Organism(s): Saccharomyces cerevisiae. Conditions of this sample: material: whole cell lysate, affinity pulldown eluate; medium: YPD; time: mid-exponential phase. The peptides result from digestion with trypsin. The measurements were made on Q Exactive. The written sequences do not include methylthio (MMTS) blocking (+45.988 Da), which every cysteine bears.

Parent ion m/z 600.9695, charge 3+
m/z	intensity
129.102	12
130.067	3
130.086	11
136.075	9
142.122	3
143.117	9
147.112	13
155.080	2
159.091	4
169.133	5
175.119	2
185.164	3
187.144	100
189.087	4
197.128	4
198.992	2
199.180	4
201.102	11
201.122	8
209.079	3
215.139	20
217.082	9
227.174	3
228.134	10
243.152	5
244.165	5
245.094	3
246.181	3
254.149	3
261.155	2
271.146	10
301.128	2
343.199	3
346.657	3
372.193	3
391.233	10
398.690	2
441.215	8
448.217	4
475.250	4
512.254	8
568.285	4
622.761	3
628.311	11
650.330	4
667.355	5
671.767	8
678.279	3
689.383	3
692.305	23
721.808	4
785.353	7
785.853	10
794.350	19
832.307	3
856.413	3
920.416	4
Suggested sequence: INWGPVLTDLPM(+15.99)WDK
Conf.: 99%
PTMs: oxidation on M12
Precursor mass error: -2.8 ppm
Explained intensity: 25%
Cleavages seen: 7 of 14
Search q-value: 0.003
Source protein: Acyl-CoA desaturase 1 (OLE1, P21147)
Position in protein: 400-414
Order not fixed by the main ion series: I1-N2, W3-P5, L7-T8, D9-L10, P11-M12, W13-D14
Fragment ions:
129.102	y1-H2O
130.086	y1-NH3
147.112	y1
159.091	Imm-W
228.134	b2
346.657	y5++
448.217	y3
568.285	b5
628.311	y5-CH4SO
650.330	b6-NH3
667.355	b6
692.305	y5
856.413	y7-CH4SO
920.416	y7